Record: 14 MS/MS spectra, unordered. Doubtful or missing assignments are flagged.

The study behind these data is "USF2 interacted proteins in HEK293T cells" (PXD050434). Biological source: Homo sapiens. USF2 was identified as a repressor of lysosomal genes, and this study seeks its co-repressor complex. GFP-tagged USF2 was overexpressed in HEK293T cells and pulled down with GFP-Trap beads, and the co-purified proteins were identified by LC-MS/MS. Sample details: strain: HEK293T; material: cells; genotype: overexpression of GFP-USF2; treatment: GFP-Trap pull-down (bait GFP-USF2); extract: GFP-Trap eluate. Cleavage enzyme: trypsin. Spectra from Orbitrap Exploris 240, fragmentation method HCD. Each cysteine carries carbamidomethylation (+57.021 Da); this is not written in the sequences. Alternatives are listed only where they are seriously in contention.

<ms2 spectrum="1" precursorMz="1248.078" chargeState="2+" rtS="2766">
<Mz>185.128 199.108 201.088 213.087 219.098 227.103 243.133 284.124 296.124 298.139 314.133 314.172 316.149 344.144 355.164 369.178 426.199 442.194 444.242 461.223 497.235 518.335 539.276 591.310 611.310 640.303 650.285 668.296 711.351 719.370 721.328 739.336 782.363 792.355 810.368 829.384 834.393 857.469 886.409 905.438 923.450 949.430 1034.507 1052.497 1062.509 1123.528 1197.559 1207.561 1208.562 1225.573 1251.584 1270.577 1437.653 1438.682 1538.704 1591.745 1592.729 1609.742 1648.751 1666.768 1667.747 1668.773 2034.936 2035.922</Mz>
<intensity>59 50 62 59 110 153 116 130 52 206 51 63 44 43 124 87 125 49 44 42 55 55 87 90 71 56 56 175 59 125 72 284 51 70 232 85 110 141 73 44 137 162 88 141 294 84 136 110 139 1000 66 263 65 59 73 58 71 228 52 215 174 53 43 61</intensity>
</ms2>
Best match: KSDLFQDDLYPDTAGPEAALEAE 99%
Peak annotations: y2 = 219.098, y4 = 461.223, y8 = 829.384, y9 = 886.409, y13 = 1270.577, b4 = 444.242, b5 = 591.310, b6 = 719.370, b7 = 834.393, b8 = 949.430, b9 = 1062.509, b10 = 1225.573, b12 = 1437.653, b13 = 1538.704, b14 = 1609.742, b15 = 1666.768, b19 = 2034.936, y2-H2O = 201.088, b2-NH3 = 199.108, b3-NH3 = 314.133, b10-H2O = 1207.561, b10-NH3 = 1208.562, b14-H2O = 1591.745, b14-NH3 = 1592.729, b15-H2O = 1648.751, a9 = 1034.507, int(AL) = 185.128, int(PD) = 213.087, int(PE) = 227.103, int(LE) = 243.133, int(GPE) = 284.124, int(PEA) = 298.139, int(ALE) = 314.172, int(SDL) = 316.149, int(DDL) = 344.144, int(PEAA) = 369.178, int(PDTAG) = 442.194, b19 13C = 2035.922

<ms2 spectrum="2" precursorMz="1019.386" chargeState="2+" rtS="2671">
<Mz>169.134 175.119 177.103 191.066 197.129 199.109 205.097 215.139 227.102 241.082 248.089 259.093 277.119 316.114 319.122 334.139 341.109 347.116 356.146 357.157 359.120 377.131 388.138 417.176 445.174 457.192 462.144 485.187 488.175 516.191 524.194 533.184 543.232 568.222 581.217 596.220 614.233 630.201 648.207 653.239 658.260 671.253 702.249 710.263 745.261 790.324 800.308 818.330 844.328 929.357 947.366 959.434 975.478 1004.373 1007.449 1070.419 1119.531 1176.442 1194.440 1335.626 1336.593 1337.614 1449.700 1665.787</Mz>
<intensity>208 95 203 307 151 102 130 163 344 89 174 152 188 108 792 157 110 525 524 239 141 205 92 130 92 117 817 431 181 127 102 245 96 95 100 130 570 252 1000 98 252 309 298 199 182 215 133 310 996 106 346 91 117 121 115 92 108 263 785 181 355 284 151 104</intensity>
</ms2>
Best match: CWDADPVPEEEEGFEGGD 99%
Peak annotations: y2 = 191.066, y3 = 248.089, y4 = 377.131, y5 = 524.194, y6 = 581.217, y7 = 710.263, y11 = 1194.440, b2 = 347.116, b3 = 462.144, b4 = 533.184, b5 = 648.207, b6 = 745.261, b7 = 844.328, b9 = 1070.419, y4-H2O = 359.120, y11-H2O = 1176.442, b5-H2O = 630.201, a2 = 319.122, int(PV-CO) = 169.134, int(GF-CO) = 177.103, int(PV) = 197.129, int(PE-CO) = 199.109, int(GF) = 205.097, int(PE) = 227.102, int(EE-H2O) = 241.082, int(EE) = 259.093, int(FE) = 277.119, int(EEG) = 316.114, int(EGF) = 334.139, int(PEE) = 356.146, int(PEEE) = 485.187, int(WDAD) = 488.175, int(PEEEE) = 614.233, int(PEEEEG) = 671.253

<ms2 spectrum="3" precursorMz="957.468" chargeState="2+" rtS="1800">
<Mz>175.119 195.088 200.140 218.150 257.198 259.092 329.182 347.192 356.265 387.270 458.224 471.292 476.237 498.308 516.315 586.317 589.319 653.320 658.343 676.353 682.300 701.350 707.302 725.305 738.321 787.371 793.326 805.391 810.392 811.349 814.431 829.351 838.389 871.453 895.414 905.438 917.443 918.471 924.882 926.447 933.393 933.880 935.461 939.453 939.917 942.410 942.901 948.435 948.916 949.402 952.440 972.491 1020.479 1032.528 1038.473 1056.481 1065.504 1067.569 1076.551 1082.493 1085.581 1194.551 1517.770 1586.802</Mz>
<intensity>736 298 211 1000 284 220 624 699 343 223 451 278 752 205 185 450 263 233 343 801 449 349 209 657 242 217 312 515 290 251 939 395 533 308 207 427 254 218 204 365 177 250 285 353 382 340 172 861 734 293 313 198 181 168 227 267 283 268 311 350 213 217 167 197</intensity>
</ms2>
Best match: KKVDDDLGTIESLEEAK + an aluminium ion in place of three protons (+23.958 Da) (site open) 90%
Peak annotations: y2 = 218.150, y3 = 347.192, y4 = 476.237, y5 = 589.319, y6 = 676.353, y7 = 805.391, y8 = 918.471, y10 = 1076.551, b2 = 257.198, b3 = 356.265, b4 = 471.292, b5 = 586.317, b6 = 725.305, b7 = 838.389, b8 = 895.414, y2-H2O = 200.140, y3-H2O = 329.182, y4-H2O = 458.224, y6-H2O = 658.343, b6-H2O = 707.302, a7 = 810.392

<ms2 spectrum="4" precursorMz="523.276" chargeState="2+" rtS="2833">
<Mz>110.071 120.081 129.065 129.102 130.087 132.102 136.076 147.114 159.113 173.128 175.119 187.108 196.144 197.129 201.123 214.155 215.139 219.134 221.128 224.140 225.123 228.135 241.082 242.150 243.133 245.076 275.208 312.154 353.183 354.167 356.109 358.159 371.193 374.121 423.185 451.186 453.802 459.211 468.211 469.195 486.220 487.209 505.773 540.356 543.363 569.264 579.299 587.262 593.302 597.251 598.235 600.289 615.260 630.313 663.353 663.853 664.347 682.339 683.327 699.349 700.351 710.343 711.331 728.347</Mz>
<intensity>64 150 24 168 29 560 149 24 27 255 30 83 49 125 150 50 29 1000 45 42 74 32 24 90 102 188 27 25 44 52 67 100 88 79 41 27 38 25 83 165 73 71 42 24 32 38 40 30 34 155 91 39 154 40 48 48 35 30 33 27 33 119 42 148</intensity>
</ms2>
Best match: QLEDELVSL 99%
Peak annotations: y1 = 132.102, y2 = 219.134, b2 = 242.150, b3 = 371.193, b4 = 486.220, b5 = 615.260, b6 = 728.347, y2-H2O = 201.123, b2-H2O = 224.140, b2-NH3 = 225.123, b3-H2O = 353.183, b3-NH3 = 354.167, b4-H2O = 468.211, b4-NH3 = 469.195, b5-H2O = 597.251, b5-NH3 = 598.235, a2 = 214.155, a6 = 700.351, int(VS-CO) = 159.113, int(VS) = 187.108, int(LE-CO) = 215.139, int(LE) = 243.133, int(ED) = 245.076, int(EDE-H2O) = 356.109, int(LED) = 358.159, int(EDE) = 374.121

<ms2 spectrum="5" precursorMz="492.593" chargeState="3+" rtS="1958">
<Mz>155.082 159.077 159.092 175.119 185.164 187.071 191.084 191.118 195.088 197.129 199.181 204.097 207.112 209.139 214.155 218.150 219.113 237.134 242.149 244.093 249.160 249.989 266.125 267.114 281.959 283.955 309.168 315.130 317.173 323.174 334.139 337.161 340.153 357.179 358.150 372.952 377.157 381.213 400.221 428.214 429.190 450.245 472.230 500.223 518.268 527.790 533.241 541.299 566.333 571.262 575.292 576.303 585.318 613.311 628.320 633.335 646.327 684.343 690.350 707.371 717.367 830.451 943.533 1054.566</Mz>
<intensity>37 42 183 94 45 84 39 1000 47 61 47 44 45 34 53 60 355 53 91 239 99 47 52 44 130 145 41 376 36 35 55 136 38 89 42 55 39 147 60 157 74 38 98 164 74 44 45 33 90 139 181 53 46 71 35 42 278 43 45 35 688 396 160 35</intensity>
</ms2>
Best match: AFADQLIAAGHYAK 99%
Peak annotations: y2 = 218.150, y3 = 381.213, y4 = 518.268, y5 = 575.292, y7 = 717.367, y9 = 943.533, b2 = 219.113, b5 = 533.241, b6 = 646.327, b8 = 830.451, y10-NH3 = 1054.566, y10-NH3^2 = 527.790, b6-H2O = 628.320, a2 = 191.118, int(AD-CO) = 159.077, int(AD) = 187.071, int(GH) = 195.088, int(QL-CO) = 214.155, int(QL) = 242.149, int(DQ) = 244.093, int(AGH) = 266.125, int(ADQ) = 315.130, int(FAD) = 334.139, int(AAGH) = 337.161, int(DQL) = 357.179, int(GHY) = 358.150, int(ADQL) = 428.214, int(AGHY) = 429.190

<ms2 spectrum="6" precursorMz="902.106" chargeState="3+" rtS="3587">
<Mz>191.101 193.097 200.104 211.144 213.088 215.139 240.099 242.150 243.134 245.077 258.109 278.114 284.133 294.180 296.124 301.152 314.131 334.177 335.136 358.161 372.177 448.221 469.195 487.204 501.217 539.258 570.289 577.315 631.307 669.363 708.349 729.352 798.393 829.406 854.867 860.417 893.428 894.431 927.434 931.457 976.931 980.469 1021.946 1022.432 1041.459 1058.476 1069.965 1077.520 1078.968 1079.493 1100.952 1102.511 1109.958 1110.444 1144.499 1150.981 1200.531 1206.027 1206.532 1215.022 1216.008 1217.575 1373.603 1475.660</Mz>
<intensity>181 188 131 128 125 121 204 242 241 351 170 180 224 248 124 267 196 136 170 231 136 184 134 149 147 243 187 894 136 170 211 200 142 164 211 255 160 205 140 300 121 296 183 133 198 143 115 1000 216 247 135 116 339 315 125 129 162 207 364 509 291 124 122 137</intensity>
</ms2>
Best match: ALEQQVEEMKTQLEELEDELQAT 85%
Peak annotations: y2 = 191.101, b5 = 570.289, b6 = 669.363, b7 = 798.393, b8 = 927.434, b9 = 1058.476, b12^2 = 708.349, b14^2 = 829.406, y3-H2O = 301.152, b9-NH3 = 1041.459

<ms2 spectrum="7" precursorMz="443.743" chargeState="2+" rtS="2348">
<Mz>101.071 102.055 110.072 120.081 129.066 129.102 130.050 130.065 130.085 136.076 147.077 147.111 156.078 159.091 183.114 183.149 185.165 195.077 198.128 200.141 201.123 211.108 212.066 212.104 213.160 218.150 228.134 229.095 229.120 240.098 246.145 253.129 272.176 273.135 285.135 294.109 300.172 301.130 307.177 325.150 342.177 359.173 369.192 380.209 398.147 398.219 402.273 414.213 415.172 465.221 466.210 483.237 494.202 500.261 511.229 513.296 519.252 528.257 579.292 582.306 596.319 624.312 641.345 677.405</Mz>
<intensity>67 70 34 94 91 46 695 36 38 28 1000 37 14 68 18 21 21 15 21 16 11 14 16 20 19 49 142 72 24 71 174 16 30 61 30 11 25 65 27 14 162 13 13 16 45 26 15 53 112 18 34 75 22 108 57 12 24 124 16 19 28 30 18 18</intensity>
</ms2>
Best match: INNWIVQ 95%
Peak annotations: y1 = 147.077, y2 = 246.145, b2 = 228.134, b3 = 342.177, b4 = 528.257, b5 = 641.345, y1-H2O = 129.066, y1-NH3 = 130.050, y2-NH3 = 229.120, b2-NH3 = 211.108, b3-NH3 = 325.150, b4-NH3 = 511.229, b5-NH3 = 624.312, a2 = 200.141, a4 = 500.261, int(IV-CO) = 185.165, int(IV) = 213.160, int(NN) = 229.095, int(WI-CO) = 272.176, int(NW-CO) = 273.135, int(WI) = 300.172, int(NW) = 301.130, int(NWI) = 414.213, int(NNW) = 415.172, Imm-Q = 101.071, Imm-W = 159.091

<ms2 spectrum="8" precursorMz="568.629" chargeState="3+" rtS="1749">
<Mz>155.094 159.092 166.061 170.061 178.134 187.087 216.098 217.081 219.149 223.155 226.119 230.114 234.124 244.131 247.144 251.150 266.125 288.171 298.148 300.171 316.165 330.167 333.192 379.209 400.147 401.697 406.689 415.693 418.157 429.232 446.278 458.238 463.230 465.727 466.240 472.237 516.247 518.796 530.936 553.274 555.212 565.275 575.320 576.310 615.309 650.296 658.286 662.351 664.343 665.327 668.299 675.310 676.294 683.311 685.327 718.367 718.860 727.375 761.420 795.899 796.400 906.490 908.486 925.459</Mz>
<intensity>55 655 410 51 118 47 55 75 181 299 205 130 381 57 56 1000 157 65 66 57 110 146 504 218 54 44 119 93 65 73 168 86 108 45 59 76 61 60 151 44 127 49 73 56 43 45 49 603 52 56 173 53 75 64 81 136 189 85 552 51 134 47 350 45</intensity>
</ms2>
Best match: LHQSSDKFVSELWK 99%
Peak annotations: y2 = 333.192, y3 = 446.278, y4 = 575.320, y5 = 662.351, y6 = 761.420, y7 = 908.486, y8^2 = 518.796, y9^2 = 576.310, y12^2 = 727.375, y13^2 = 795.899, y13^3 = 530.936, b2 = 251.150, b3 = 379.209, b4 = 466.240, b5 = 553.274, b6 = 668.299, b7 = 796.400, b8^2 = 472.237, y2-NH3 = 316.165, y12-H2O^2 = 718.367, y12-NH3^2 = 718.860, b6-H2O = 650.296, b8-H2O = 925.459, b8-H2O^2 = 463.230, a2 = 223.155, int(QS) = 216.098, int(SE) = 217.081, int(FV-CO) = 219.149, int(DK) = 244.131, int(FV) = 247.144, int(HQ) = 266.125, int(LW) = 300.171, int(SEL) = 330.167, int(QSSD) = 418.157, int(VSEL) = 429.232, int(SELW) = 516.247, Imm-W = 159.092

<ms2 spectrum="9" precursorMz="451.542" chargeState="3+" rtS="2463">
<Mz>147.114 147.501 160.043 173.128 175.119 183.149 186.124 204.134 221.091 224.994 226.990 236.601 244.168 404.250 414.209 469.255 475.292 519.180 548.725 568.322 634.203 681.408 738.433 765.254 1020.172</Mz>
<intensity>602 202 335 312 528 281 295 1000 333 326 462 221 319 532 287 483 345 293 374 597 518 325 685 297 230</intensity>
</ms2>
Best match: EDLHDMLASLGK, carrying an aluminium ion in place of three protons (+23.958 Da) at an undetermined site 90%
Peak annotations: y1 = 147.114, y2 = 204.134, y4 = 404.250, y5 = 475.292, b4 = 519.180, b5 = 634.203, b6 = 765.254, y2-H2O = 186.124

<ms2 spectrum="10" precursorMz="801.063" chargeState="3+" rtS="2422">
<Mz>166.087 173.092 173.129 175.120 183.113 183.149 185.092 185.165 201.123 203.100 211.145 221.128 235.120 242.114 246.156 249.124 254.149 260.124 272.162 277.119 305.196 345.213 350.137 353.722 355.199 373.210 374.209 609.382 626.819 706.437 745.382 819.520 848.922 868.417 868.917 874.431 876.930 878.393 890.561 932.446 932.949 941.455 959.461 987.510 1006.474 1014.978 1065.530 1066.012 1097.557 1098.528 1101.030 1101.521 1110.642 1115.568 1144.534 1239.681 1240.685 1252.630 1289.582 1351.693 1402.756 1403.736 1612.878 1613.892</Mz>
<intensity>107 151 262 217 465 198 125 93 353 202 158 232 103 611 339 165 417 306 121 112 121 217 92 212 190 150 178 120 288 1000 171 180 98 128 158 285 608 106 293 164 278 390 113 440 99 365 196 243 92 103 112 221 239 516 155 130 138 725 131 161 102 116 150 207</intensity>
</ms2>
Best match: no confident match

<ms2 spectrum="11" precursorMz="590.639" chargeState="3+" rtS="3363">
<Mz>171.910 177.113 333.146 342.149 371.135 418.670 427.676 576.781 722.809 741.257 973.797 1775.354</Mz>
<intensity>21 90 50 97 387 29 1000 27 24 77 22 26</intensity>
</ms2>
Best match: not identified

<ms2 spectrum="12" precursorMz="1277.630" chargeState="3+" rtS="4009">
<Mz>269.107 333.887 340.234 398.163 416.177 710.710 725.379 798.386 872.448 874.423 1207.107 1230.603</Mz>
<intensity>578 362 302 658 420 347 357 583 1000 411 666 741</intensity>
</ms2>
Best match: HMFPVLFPFNPSSLTMDSIHIPACLNLEFLNEV isolated at M+1 35%; or HMFPVLFPFNPSSLTMDSIHIPACLNLEFLN[+0.9840]EV 10%; or HMFPVLFPFNPSSLTMDSIHIPACLN[+0.9840]LEFLNEV 10%
Deamidation and a 13C precursor both add about 1 Da.
Peak annotations under the best match: b2 = 269.107, b3 = 416.177, b6 = 725.379, b7 = 872.448, b10 = 1230.603, b3-H2O = 398.163

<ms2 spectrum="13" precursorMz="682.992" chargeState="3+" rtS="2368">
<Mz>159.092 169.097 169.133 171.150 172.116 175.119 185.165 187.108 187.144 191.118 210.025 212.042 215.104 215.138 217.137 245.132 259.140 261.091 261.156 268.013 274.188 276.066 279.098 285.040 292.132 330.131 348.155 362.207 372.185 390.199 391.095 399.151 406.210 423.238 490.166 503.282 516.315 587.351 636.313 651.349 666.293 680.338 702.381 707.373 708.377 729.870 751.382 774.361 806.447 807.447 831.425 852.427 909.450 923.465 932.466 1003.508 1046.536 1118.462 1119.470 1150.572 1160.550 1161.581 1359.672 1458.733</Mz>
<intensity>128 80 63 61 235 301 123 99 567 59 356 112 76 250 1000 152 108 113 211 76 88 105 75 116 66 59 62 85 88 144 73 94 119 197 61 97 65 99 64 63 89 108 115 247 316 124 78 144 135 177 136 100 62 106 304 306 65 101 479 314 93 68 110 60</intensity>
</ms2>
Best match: VDDCVVAQNMHELFLEK 65%
Peak annotations: y8 = 1046.536, y11 = 1359.672, y11^2 = 680.338, y12 = 1458.733, y12^2 = 729.870, b2 = 215.104, b3 = 330.131, b4 = 490.166, y10-NH3^2 = 636.313, a2 = 187.108

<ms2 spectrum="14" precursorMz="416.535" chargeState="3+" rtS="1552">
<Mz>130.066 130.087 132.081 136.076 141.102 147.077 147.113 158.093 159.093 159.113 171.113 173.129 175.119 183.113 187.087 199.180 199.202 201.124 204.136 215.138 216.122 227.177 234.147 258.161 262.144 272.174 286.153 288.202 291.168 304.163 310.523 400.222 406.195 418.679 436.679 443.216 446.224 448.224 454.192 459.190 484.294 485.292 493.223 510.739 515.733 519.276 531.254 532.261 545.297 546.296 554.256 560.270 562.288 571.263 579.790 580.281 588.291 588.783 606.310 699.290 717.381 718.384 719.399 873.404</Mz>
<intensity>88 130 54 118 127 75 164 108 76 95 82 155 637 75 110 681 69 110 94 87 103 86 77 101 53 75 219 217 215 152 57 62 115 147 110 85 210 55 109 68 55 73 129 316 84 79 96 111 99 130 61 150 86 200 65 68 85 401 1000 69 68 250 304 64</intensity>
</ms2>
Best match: AGVLAHLEEER plus an aluminium ion in place of three protons (+23.958 Da), site not determined 90%
Peak annotations: y1 = 175.119, y2 = 304.163, y5 = 699.290, y6^2 = 418.679, y7^2 = 454.192, y8^2 = 510.739, y9^2 = 560.270, y10^2 = 588.783, y1-NH3 = 158.093, y2-H2O = 286.153